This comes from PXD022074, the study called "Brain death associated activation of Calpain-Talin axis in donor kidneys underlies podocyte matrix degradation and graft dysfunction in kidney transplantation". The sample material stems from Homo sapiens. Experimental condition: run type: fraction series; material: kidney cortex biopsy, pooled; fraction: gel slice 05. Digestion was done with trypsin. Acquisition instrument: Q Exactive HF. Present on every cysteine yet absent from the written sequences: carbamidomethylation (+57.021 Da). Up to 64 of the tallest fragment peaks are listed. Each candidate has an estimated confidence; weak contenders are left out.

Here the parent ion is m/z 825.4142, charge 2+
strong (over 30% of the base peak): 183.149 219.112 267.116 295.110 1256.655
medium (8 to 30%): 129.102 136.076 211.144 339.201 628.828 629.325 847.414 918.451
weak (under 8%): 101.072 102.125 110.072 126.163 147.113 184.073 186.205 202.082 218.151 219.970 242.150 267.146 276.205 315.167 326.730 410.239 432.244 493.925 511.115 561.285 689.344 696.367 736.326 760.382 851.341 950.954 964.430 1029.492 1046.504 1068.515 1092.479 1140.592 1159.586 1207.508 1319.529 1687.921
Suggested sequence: YMVPLQASAQEKN[Deamidated]GL
Estimated probability: 95%
Alternative assignments: nothing close
PTMs: deamidation on N13 | Elemental formula: C72H116N18O24S | Error: +0.5 ppm | Bond coverage: 10 of 14 | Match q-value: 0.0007 | Source protein: Solute carrier family 22 member 6 (SLC22A6, Q4U2R8) | Protein positions: 549-563 | Organism: Homo sapiens
Fragment ions: y4 (432.244) | y5 (561.285) | y6 (689.344) | y7 (760.382) | y8 (847.414) | y9 (918.451) | y10 (1046.504) | y11 (1159.586) | y12 (1256.655) | y12 2+ (628.828) | b2 (295.110) | y10-NH3 (1029.492) | a2 (267.116) | int(PL-CO) (183.149) | int(PL) (211.144) | int(LQ) (242.150) | int(PLQ) (339.201) | int(PLQA) (410.239) | imm Q (101.072) | imm Y (136.076) | y12 2+ 13C (629.325)